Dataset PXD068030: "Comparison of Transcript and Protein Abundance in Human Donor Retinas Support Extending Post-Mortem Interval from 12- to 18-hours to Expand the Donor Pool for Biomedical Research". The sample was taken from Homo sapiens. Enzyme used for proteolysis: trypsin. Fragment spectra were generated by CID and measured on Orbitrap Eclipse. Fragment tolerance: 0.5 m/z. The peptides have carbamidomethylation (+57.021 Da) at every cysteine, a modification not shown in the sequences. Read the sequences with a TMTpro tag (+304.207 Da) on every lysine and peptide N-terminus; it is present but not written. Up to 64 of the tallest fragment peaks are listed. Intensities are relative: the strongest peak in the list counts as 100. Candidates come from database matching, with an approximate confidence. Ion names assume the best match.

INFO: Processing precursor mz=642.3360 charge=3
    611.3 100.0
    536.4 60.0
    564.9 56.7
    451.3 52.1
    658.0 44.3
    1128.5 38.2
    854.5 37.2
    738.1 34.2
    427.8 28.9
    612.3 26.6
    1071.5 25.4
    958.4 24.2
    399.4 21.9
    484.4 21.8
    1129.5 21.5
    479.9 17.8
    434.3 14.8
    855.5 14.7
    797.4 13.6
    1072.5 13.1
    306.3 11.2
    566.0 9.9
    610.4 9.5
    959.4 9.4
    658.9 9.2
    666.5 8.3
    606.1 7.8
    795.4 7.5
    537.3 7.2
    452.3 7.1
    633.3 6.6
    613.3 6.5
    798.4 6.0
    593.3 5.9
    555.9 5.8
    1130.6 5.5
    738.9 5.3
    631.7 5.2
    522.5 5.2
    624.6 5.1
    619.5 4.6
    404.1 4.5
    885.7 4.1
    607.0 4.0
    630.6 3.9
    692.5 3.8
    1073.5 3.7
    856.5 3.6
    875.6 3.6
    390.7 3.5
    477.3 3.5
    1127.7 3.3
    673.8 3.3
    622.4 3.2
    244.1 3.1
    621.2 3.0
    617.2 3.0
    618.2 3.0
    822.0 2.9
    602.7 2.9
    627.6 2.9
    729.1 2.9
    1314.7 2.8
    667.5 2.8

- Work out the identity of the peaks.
  451.3 y1; 611.3 y2; 306.3 y2²⁺; 797.4 y3; 399.4 y3²⁺; 854.5 y4; 427.8 y4²⁺; 484.4 y5²⁺; 477.3 b2; 795.4 b5; 958.4 b6; 479.9 b6²⁺; 1071.5 b7; 536.4 b7²⁺; 1128.5 b8; 564.9 b8²⁺; 1314.7 b9; 658.0 b9²⁺; 738.1 b10²⁺; 434.3 y1-NH3; 593.3 y2-H2O; 555.9 b8-H2O²⁺; 452.3 y1 M+1; 612.3 y2 M+1; 798.4 y3 M+1; 855.5 y4 M+1; 959.4 b6 M+1; 1072.5 b7 M+1; 1129.5 b8 M+1

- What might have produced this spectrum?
  TATGCYIGWCK, 0.99

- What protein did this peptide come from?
  MICOS complex subunit MIC27 (APOOL, Q6UXV4), residues 70 to 80.

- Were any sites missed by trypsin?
  Missed sites: 0.

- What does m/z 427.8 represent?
  It is y4²⁺ at m/z 427.8: the last 4 residues (GWCK), charge 2+.

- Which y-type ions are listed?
  y1, y2, y3, y4 and y5.